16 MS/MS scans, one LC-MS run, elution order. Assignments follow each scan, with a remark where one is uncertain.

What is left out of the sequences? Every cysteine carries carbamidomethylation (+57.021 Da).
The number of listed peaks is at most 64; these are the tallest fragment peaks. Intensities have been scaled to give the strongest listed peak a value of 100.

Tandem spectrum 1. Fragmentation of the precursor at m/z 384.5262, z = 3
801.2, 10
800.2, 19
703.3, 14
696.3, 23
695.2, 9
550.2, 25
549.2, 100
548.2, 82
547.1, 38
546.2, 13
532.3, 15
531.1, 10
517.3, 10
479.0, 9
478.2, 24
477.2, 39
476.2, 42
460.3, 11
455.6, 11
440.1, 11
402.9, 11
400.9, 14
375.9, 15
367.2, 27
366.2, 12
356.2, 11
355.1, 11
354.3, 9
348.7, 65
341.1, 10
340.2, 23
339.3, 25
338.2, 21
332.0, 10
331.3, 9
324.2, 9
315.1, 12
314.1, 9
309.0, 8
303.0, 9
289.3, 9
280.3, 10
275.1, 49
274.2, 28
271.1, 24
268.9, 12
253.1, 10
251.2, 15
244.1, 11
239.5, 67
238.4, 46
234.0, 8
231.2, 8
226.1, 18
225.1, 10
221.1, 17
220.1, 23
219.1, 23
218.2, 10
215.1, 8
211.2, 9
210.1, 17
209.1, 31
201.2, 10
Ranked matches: unknown

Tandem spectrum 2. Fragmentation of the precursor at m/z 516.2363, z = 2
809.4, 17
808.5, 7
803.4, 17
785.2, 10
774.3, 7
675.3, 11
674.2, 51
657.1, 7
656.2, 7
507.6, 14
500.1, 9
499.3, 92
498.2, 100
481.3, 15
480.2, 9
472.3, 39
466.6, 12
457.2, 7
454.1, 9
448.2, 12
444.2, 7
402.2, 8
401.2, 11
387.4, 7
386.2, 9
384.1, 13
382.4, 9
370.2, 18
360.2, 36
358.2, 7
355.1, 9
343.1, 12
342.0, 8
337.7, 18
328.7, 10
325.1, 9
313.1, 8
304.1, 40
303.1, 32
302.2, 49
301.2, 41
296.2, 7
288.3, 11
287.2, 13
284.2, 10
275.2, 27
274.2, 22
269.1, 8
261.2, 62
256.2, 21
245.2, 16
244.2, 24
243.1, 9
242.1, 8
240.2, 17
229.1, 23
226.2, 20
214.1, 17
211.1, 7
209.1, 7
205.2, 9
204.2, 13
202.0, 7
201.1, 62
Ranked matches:
#1 DIEPESGER 40%
Interpreted peaks: a(2) 201.1, b(2)-H2O 211.1, b(2) 229.1, y(2)-NH3 287.2, y(2) 304.1, y(6)++ 337.7, b(3) 358.2, y(4) 448.2, y(6)-H2O 656.2, y(6)-NH3 657.1, y(6) 674.2, y(6) isotope 675.3, y(7) 803.4

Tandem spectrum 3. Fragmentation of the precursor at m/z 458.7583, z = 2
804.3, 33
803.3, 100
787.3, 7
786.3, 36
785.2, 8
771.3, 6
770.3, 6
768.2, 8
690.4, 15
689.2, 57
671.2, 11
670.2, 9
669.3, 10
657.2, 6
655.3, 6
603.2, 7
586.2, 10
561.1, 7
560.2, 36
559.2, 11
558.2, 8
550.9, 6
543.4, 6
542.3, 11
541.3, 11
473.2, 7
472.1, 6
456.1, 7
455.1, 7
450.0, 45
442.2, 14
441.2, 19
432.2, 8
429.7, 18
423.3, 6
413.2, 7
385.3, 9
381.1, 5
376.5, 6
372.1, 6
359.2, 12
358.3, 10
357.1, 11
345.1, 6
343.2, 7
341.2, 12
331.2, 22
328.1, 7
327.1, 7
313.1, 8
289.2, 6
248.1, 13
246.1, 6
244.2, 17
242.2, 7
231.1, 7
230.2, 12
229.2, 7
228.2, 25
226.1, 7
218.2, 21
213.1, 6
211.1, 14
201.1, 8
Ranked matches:
#1 INETQLAK 98%
Stretches of unproven order: none
Interpreted peaks: y(2)-NH3 201.1, b(2)-NH3 211.1, y(2) 218.2, b(2) 228.2, y(4)++ 230.2, y(3)-H2O 313.1, y(3) 331.2, y(6)++ 345.1, b(3) 357.1, b(4)-NH3 441.2, precursor-H2O++ 450.0, a(5) 558.2, y(5) 560.2, y(5) isotope 561.1, b(5) 586.2, y(6) 689.2, y(6) isotope 690.4, b(7) 770.3, y(7)-NH3 786.3, y(7)-NH3 isotope 787.3, y(7) 803.3, y(7) isotope 804.3

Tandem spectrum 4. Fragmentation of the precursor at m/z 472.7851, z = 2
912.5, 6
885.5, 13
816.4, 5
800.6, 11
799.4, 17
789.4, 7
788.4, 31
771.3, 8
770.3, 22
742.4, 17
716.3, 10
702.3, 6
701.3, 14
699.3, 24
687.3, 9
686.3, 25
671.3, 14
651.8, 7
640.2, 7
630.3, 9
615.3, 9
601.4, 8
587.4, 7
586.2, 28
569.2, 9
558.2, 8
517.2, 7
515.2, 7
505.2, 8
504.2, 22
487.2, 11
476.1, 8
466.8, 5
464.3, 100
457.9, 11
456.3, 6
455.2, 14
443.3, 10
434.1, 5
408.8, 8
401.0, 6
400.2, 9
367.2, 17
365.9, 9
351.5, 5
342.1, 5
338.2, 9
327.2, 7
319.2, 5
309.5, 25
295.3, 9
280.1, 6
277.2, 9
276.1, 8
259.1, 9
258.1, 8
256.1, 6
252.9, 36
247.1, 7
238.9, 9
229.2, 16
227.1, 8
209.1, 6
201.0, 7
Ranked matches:
#1 RSALSALAR 98%
Stretches of unproven order: none
Interpreted peaks: b(2)-NH3 227.1, y(5)++ 259.1, a(4) 400.2, a(5) 487.2, b(5) 515.2, y(5) 517.2, a(6) 558.2, b(6)-NH3 569.2, b(6) 586.2, y(6) 630.3, a(7) 671.3, b(7) 699.3, y(7) 701.3, y(7) isotope 702.3, a(8) 742.4, b(8) 770.3, y(8) 788.4, y(8) isotope 789.4

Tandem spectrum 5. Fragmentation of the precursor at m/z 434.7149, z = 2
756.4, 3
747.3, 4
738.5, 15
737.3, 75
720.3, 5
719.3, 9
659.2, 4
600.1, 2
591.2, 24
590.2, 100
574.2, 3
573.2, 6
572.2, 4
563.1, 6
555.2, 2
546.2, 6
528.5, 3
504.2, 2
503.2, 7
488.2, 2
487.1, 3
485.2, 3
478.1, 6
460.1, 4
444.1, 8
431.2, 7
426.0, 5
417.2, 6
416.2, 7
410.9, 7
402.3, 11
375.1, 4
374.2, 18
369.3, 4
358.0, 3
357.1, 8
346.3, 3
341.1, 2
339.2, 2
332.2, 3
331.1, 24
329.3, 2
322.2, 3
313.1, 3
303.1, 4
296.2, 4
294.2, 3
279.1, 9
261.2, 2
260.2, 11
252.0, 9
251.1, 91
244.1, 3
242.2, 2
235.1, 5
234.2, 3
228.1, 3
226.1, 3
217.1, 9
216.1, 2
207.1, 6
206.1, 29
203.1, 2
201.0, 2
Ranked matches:
#1 MFSENLK 90%
Stretches of unproven order: L6-K7
Interpreted peaks: y(2)-H2O 242.2, a(2) 251.1, y(2) 260.2, b(2) 279.1, y(3)-NH3 357.1, y(3)-NH3 isotope 358.0, y(3) 374.2, y(3) isotope 375.1, y(4)-H2O 485.2, y(4) 503.2, y(4) isotope 504.2, y(5)-NH3 573.2, y(5)-NH3 isotope 574.2, y(5) 590.2, y(6)-H2O 719.3, y(6) 737.3, y(6) isotope 738.5

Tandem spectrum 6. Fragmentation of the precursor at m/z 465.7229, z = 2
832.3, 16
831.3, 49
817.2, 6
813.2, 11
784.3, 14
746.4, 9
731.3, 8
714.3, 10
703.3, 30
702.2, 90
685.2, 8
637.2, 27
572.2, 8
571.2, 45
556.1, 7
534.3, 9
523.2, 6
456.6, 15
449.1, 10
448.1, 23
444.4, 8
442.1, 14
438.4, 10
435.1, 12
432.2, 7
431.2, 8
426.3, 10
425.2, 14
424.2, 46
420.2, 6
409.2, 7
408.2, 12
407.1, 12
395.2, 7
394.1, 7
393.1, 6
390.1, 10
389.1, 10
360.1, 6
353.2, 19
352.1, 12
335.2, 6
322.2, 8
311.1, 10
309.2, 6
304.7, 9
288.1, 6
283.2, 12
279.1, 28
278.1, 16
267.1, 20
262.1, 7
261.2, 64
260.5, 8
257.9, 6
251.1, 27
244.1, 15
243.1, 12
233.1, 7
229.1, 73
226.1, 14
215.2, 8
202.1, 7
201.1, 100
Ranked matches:
#1 VEMFYNK 95%
Stretches of unproven order: none
Interpreted peaks: a(2) 201.1, b(2) 229.1, y(2)-H2O 243.1, y(2)-NH3 244.1, y(2) 261.2, b(3) 360.1, y(3)-NH3 or y(6)-H2O++ 407.1, y(3) 424.2, y(3) isotope 425.2, precursor-H2O++ 456.6, y(4) 571.2, y(4) isotope 572.2, y(5) 702.2, y(5) isotope 703.3, b(6) 784.3, y(6) 831.3, y(6) isotope 832.3

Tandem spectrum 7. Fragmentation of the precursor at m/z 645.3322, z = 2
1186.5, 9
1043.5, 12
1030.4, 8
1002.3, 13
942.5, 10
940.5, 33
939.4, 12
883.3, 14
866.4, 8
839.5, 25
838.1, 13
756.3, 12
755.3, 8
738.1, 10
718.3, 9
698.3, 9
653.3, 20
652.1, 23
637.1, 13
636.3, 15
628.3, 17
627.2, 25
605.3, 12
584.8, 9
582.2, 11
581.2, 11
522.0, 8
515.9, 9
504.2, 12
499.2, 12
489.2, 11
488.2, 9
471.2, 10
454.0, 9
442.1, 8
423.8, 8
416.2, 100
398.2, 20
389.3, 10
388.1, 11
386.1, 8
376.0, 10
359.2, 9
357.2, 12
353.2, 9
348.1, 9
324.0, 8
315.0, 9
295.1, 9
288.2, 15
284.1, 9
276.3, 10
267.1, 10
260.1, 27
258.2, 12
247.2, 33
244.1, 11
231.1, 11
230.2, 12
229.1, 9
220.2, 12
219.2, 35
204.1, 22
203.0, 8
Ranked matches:
#1 DNIKVTDDEIK 40%
#2 M[+15.9949]FEAIGHEVIK 5%
Different peptides fit this precursor.
Interpreted peaks (top candidate): b(2) 230.2, y(2) 260.1, a(3) 315.0, b(4) 471.2, y(4) 504.2, precursor-H2O++ 636.3, b(9) 1030.4

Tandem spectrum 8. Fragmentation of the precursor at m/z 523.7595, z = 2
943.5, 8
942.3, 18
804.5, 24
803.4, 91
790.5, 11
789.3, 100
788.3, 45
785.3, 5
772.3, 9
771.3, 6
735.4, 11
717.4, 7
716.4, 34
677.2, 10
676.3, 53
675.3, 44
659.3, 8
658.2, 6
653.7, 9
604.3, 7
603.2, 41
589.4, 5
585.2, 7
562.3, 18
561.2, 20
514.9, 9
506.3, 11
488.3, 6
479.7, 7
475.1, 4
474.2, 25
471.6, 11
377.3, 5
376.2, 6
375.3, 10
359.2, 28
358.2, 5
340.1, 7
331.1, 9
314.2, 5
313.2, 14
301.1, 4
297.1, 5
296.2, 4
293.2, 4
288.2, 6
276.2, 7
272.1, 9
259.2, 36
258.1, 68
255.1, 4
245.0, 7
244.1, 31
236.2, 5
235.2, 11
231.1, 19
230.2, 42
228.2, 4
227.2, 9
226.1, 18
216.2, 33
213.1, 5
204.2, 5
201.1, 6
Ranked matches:
#1 NESLEDALR 98%
Stretches of unproven order: N1-E2, L8-R9
Interpreted peaks: a(2) 216.2, b(2)-H2O 226.1, b(2) 244.1, y(2) 288.2, b(3)-H2O 313.2, b(3) 331.1, y(3) 359.2, y(4) 474.2, y(4) isotope 475.1, precursor-H2O++ 514.9, y(5)-H2O 585.2, y(5) 603.2, y(5) isotope 604.3, y(6) 716.4, y(6) isotope 717.4, y(7)-H2O 785.3, y(7) 803.4, y(7) isotope 804.5

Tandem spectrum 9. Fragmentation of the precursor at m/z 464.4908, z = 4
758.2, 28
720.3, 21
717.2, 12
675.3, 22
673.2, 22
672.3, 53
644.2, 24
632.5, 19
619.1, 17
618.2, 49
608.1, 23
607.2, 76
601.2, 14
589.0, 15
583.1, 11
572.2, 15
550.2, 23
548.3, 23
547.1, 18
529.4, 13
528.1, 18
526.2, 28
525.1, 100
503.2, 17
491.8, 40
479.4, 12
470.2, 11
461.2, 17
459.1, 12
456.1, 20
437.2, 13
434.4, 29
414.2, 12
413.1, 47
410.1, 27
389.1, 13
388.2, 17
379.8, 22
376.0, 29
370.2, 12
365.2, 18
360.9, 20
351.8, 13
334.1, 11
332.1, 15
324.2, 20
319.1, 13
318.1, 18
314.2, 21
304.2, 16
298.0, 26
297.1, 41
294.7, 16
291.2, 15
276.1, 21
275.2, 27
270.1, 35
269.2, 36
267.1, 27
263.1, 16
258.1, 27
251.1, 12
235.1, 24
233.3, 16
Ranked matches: unassigned

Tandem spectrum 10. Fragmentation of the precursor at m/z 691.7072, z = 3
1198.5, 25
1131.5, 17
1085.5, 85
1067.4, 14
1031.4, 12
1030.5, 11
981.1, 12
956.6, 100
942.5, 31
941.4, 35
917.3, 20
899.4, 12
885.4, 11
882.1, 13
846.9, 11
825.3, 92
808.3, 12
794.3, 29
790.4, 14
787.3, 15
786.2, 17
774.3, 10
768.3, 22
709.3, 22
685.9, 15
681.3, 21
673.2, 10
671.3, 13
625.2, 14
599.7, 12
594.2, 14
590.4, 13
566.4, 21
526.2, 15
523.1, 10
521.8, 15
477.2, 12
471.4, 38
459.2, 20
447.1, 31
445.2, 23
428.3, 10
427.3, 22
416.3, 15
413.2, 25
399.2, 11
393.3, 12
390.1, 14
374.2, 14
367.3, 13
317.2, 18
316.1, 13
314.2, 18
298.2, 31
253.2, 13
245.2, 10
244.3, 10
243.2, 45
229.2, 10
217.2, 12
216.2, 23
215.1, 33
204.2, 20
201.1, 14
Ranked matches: unassigned

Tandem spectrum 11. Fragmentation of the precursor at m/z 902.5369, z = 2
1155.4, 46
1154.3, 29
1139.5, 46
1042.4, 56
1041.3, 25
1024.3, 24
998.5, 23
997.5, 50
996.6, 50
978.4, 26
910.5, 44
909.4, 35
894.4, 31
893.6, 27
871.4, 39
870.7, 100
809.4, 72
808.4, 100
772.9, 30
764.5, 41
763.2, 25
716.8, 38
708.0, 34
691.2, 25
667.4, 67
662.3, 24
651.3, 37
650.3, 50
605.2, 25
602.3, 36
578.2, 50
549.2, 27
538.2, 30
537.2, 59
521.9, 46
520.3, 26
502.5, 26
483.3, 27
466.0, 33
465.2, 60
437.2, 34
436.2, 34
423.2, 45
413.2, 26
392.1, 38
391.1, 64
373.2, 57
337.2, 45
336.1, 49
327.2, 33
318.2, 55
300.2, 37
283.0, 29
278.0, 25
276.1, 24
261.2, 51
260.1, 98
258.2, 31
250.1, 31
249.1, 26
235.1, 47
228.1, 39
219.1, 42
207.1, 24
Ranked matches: none found

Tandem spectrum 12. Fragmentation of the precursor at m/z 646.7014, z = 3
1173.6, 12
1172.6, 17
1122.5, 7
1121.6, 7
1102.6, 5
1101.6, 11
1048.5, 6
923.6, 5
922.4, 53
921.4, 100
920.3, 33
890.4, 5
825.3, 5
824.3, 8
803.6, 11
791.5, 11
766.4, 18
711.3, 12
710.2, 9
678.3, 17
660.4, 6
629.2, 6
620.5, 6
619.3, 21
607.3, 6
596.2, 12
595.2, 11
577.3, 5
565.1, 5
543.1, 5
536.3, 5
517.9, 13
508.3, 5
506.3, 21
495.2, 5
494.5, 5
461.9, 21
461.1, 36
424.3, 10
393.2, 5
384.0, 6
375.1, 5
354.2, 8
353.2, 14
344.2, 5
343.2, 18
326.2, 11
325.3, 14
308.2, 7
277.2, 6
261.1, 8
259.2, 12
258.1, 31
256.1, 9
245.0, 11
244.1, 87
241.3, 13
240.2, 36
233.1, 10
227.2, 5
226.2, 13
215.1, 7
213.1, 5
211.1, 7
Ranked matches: no confident match

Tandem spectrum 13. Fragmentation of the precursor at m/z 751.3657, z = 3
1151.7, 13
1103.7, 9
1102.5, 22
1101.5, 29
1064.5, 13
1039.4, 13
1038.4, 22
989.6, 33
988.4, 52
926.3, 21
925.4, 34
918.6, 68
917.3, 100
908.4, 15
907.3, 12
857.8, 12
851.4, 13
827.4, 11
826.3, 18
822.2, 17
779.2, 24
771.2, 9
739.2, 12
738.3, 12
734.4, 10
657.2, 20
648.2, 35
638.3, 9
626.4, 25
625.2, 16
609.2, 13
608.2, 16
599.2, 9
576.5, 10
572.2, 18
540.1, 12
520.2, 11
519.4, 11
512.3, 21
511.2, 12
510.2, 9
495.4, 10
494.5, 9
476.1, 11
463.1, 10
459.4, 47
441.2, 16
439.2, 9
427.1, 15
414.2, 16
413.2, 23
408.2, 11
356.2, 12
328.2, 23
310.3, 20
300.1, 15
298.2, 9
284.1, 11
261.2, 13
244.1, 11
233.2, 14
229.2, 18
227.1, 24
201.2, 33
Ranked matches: no reliable match

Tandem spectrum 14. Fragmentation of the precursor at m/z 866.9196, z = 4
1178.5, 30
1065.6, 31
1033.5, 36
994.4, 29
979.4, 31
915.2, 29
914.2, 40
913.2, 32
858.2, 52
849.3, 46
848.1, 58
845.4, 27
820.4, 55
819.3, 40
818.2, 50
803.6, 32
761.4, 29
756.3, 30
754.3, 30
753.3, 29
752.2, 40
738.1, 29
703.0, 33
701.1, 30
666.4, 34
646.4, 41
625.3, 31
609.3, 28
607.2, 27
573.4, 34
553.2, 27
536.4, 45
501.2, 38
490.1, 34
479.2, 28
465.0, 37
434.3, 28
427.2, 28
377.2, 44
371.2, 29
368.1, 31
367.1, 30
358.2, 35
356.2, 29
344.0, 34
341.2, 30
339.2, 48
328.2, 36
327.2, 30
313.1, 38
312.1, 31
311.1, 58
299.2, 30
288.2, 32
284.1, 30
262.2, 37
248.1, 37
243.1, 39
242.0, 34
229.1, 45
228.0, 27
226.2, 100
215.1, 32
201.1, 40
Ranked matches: none found

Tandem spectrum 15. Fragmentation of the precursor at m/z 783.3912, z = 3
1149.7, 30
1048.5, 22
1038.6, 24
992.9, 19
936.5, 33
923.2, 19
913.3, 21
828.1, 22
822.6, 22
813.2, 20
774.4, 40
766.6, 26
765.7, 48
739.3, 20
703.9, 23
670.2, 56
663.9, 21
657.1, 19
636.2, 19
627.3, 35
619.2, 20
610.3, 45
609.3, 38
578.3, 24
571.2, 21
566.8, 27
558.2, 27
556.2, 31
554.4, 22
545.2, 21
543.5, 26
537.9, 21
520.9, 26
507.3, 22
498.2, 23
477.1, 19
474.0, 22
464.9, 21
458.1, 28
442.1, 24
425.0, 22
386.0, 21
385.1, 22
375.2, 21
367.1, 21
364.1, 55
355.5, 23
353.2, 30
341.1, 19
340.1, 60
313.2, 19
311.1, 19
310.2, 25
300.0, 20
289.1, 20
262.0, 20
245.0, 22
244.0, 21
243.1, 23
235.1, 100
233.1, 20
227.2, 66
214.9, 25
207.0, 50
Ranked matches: unidentified

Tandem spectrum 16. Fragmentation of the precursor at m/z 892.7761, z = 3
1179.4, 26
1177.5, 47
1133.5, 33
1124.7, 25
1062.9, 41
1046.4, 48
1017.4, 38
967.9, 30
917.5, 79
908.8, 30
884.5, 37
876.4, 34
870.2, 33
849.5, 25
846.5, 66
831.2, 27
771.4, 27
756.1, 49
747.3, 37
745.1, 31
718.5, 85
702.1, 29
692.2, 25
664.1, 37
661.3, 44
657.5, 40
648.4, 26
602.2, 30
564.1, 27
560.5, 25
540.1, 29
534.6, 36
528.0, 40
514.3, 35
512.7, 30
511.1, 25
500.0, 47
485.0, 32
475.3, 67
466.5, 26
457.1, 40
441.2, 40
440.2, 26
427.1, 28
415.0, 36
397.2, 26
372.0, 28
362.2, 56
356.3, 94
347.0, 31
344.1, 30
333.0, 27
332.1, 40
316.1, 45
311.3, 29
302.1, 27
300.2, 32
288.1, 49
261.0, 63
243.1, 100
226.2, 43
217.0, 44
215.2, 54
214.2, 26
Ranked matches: unidentified

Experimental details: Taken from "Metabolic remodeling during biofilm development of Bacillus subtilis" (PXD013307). Organism of origin: Bacillus subtilis subsp. subtilis NCIB 3610 = ATCC 6051 = DSM 10. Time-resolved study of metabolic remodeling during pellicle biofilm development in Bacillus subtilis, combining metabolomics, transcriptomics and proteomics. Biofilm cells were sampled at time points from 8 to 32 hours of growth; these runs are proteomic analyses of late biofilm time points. Conditions of this sample: strain: NCIB 3610; material: pellicle biofilm cells; time: 28 h. Digestion of the proteins employed trypsin. How were the ions fragmented? By HCD. Fragment m/z values are accurate only to about 0.5.